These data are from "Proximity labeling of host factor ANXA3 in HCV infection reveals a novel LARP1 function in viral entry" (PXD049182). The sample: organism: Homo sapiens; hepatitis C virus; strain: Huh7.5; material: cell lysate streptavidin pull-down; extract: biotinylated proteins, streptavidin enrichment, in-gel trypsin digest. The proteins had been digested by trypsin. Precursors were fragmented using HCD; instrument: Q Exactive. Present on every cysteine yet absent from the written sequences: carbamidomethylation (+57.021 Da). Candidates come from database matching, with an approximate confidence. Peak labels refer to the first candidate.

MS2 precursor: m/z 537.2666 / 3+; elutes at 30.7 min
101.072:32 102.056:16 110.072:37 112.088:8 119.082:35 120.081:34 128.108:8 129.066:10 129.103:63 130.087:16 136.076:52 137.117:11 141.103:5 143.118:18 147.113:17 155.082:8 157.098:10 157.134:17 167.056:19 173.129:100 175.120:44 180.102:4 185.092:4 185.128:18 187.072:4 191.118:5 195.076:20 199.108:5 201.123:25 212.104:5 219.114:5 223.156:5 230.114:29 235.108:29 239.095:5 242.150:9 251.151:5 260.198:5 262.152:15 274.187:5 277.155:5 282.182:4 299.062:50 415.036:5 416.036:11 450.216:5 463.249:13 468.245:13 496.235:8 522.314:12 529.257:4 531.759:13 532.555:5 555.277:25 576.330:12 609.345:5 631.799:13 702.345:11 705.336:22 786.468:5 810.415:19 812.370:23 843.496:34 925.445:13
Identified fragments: y1 +R(+10.01) = 185.128 | y6 = 812.370 | y7 +I = 925.445 | y8++ +H = 531.759 | y10++ +AE = 631.799 | y11++ +F = 705.336 | b2 +TV = 201.123 | a2 = 173.129 | imm E = 102.056 | imm H = 110.072 | imm F = 120.081
Leading candidate: TVFAEHISDECK(+8.01)R(+10.01) (65%)
Observed mass: 1608.778 Da